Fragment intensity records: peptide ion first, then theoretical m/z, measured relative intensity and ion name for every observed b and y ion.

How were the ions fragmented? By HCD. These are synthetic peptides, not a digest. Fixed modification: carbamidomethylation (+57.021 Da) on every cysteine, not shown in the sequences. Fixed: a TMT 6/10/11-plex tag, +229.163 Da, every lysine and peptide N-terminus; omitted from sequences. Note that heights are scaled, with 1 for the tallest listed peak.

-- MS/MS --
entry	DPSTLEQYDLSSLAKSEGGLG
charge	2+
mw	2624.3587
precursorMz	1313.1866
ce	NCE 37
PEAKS
345.197/1.000 b1
872.456/0.250 b6
1278.605/0.230 b9
947.536/0.210 y8
876.499/0.190 y7
630.330/0.180 b4
743.414/0.150 b5
1347.768/0.150 y12
1000.515/0.130 b7
1234.684/0.120 y11
529.282/0.110 b3
1147.652/0.100 y10
1054.070/0.090 b15++
1060.620/0.080 y9
1462.795/0.070 y13
1162.107/0.060 b17++
1219.129/0.060 b19++
442.250/0.040 b2
1097.586/0.040 b16++
1163.578/0.040 b8
1391.689/0.040 b10
1190.618/0.030 b18++
1478.721/0.020 b11
1625.858/0.020 y14
1749.874/0.020 b14

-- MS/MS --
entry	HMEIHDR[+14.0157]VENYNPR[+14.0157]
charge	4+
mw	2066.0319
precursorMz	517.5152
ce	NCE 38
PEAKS
367.229/1.000 b1
664.329/0.890 y10++
286.187/0.870 y2
627.312/0.860 b3
595.799/0.560 y9++
720.871/0.360 y11++
189.135/0.340 y1
443.222/0.340 y10+++
314.160/0.330 b3++
498.270/0.310 b2
400.230/0.210 y3
538.286/0.210 y8++
785.392/0.200 y12++
752.880/0.170 b10++
740.396/0.160 b4
563.294/0.150 y4
695.859/0.130 b9++
850.912/0.110 y13++
249.638/0.080 b2++

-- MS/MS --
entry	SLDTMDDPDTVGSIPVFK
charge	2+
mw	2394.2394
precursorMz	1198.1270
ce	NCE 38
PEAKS
719.465/1.000 y4
1007.455/0.610 b7
545.313/0.420 b3
892.428/0.310 b6
523.344/0.290 y2
376.276/0.240 y1
317.202/0.130 b1
646.361/0.130 b4
976.603/0.120 y7
430.286/0.080 b2
1219.535/0.080 b9
777.401/0.070 b5
832.549/0.060 y5
1388.799/0.050 y11
622.413/0.040 y3
1176.719/0.040 y9
1563.705/0.040 b13
919.581/0.030 y6
1320.583/0.030 b10

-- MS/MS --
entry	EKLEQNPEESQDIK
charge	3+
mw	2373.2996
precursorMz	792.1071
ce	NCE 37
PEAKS
600.853/1.000 b6++
489.360/0.780 y2
376.276/0.660 y1
479.802/0.530 b4++
543.832/0.510 b5++
604.387/0.320 y3
713.901/0.280 b8++
819.477/0.270 y5
1174.615/0.190 y8
778.422/0.170 b9++
1200.699/0.170 b6
948.520/0.160 y6
415.281/0.130 b3++
732.445/0.130 y4
358.739/0.120 b2++
649.379/0.110 b7++
587.811/0.100 y8++
943.481/0.100 b12++
958.597/0.100 b4
359.213/0.090 b1
1086.656/0.090 b5
716.471/0.070 b2
1077.562/0.060 y7
821.938/0.050 b10++
829.555/0.050 b3
1288.658/0.030 y9
885.967/0.020 b11++
1000.023/0.020 b13++
1008.554/0.020 y13++
1416.717/0.010 y10
1426.794/0.010 b8

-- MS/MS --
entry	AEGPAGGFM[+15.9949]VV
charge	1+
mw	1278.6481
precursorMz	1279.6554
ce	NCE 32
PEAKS
430.250/1.000 b2
916.473/0.910 b8
655.361/0.810 b5
769.404/0.650 b7
487.271/0.590 b3
712.383/0.540 b6
301.207/0.440 b1
1063.508/0.250 b9
584.324/0.180 b4
1162.576/0.150 b10
793.391/0.120 y8
850.413/0.120 y9
364.190/0.030 y3
979.455/0.030 y10
511.258/0.010 y4
625.301/0.010 y6

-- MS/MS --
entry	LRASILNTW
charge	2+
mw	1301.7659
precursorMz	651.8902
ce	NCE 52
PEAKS
205.097/1.000 y1
329.216/0.931 b4++
343.254/0.931 b1
657.424/0.828 b4
770.509/0.483 b5
499.355/0.310 b2
570.393/0.276 b3
306.145/0.241 y2
997.636/0.207 b7
385.758/0.172 b5++
442.300/0.138 b6++